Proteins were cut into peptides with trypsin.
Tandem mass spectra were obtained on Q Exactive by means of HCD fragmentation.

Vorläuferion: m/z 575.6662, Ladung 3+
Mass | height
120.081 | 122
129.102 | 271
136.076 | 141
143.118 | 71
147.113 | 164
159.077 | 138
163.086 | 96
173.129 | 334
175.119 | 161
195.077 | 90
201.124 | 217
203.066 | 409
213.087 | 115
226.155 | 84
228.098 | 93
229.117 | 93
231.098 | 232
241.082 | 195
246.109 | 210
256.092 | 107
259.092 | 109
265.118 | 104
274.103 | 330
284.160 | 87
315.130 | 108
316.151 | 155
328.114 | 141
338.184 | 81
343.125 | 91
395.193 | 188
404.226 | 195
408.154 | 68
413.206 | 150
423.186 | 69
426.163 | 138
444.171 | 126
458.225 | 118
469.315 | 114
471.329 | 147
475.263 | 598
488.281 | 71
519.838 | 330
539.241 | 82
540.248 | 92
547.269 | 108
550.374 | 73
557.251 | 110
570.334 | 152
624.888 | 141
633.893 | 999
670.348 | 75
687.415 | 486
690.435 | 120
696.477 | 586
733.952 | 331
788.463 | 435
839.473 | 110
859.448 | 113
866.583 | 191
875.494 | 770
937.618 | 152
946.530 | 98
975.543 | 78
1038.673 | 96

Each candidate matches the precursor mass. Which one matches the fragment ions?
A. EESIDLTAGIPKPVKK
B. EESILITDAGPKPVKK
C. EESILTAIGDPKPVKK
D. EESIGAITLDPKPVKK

Selected: A, EESIDLTAGIPKPVKK. Ion matches (b and y): 12 for A, 7 for B, 7 for C and 7 for D.

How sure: 99%
Annotated peaks: 129.102 -> y1-18, 147.113 -> y1, 231.098 -> a2, 241.082 -> b2-18, 259.092 -> b2, 316.151 -> internal-SID, 328.114 -> b3-18, 469.315 -> y9(2+), 471.329 -> y4, 519.838 -> y10(2+), 550.374 -> internal-PKPVK, 624.888 -> y12-18(2+), 633.893 -> y12(2+), 690.435 -> y13(2+), 696.477 -> y6, 733.952 -> y14(2+), 866.583 -> y8, 937.618 -> y9, 1038.673 -> y10